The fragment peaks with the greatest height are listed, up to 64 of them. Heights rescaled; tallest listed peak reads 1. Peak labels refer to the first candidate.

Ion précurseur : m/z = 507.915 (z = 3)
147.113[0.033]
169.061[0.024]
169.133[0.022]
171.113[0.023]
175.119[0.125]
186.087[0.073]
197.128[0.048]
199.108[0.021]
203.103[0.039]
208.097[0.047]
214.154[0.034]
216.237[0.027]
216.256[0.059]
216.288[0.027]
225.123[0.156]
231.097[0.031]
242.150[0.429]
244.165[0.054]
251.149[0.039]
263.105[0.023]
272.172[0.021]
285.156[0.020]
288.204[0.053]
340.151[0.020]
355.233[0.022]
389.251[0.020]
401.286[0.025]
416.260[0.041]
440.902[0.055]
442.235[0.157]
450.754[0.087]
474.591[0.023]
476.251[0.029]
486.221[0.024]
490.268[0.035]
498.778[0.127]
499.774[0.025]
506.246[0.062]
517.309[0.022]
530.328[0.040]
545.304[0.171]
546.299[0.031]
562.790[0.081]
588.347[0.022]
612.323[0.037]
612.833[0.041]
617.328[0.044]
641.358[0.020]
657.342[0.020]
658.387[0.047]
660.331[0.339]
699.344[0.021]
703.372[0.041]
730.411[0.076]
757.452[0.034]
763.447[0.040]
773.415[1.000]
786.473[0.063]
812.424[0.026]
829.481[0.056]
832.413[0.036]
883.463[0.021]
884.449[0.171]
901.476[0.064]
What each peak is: 175.12 [y1]; 288.20 [y2]; 389.25 [y3]; 517.31 [y4]; 588.35 [y5]; 703.37 [y6]; 832.41 [y7]
Top hit: AASGFNAAEDAQTLR, probability 0.90
PTMs: none
Calculated monoisotopic mass: 1520.7219 Da
Matched intensity: 7%
Backbone bonds with an ion: 7 of 14
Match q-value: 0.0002
Protein: Annexin A4 (ANXA4, P13214)
Protein positions: 10-24
Organism: Bos taurus
Order not shown by the fragments: A1-A8
Probably co-isolated: LQIDEQLR, 2+, precursor 507.78. Ions: 242.15 [b2]; 355.23 [b3]; 416.26 [y3]; 545.30 [y4]; 660.33 [y5]; 773.42 [y6]; 901.48 [y7]

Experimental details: The sample originates from Bos taurus. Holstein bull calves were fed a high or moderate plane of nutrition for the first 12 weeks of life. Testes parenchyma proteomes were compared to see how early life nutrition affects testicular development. Recorded for this sample: material: testes parenchyma. Protease for the digest: trypsin. Precursors were fragmented using HCD; instrument: Q Exactive.